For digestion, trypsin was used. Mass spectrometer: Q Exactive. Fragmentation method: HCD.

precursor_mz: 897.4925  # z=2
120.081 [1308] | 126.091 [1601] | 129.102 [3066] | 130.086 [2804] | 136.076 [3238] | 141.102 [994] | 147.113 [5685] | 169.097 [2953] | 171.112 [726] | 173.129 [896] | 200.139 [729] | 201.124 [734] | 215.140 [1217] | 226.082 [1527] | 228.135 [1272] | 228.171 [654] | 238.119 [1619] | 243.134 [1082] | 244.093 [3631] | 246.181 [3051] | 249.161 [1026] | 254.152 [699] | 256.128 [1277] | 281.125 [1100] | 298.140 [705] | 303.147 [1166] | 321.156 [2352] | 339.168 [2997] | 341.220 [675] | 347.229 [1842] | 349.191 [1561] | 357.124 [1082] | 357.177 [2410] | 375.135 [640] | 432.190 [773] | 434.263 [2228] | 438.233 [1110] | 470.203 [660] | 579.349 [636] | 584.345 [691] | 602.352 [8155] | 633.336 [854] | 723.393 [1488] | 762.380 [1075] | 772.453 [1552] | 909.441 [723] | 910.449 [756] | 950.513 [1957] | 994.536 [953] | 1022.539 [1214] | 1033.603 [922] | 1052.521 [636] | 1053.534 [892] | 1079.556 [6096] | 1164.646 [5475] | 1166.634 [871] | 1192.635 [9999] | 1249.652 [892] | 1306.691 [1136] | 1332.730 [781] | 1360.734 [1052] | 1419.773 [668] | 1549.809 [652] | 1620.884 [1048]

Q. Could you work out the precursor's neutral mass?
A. It is 1792.970 Da, since (m/z − 1.00728) × 2 gives that value.

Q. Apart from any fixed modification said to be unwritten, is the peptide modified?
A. None.

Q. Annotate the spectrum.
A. 147.113 y(1) +K; 246.181 y(2) +V; 347.229 y(3) +T; 434.263 y(4) +S; 602.352 y(6) +PA; 772.453 y(8) +GL; 633.336 b(5); 762.380 b(6) +E; 909.441 b(7) +F; 1022.539 b(8) +L; 1079.556 b(9) +G; 1192.635 b(10) +L; 1360.734 b(12) +PA; 129.102 y(1)-H2O; 130.086 y(1)-NH3; 228.171 y(2)-H2O; 584.345 y(6)-H2O; 303.147 b(2)-NH3; 432.190 b(3)-NH3; 994.536 a(8); 1164.646 a(10); 1332.730 a(12); 141.102 internal PA-CO; 169.097 internal PA; 171.112 internal LG; 173.129 internal TV-CO; 201.124 internal TV; 215.140 internal EI-CO; 238.119 internal PAS-H2O; 243.134 internal EI; 256.128 internal PAS; 357.177 internal PAST; 120.081 imm F; 136.076 imm Y; 910.449 b(7) 13C

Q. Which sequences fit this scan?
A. YREIAEFLGLPASTVK
P(correct): 0.99

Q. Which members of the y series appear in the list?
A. y1, y2, y3, y4, y6 and y8.

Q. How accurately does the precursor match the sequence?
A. The calculated m/z comes out at 897.4934, for an error of -1.1 ppm.

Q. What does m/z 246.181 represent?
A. Peak m/z 246.181 -> y(2): the last 2 residues (VK), charge 1+.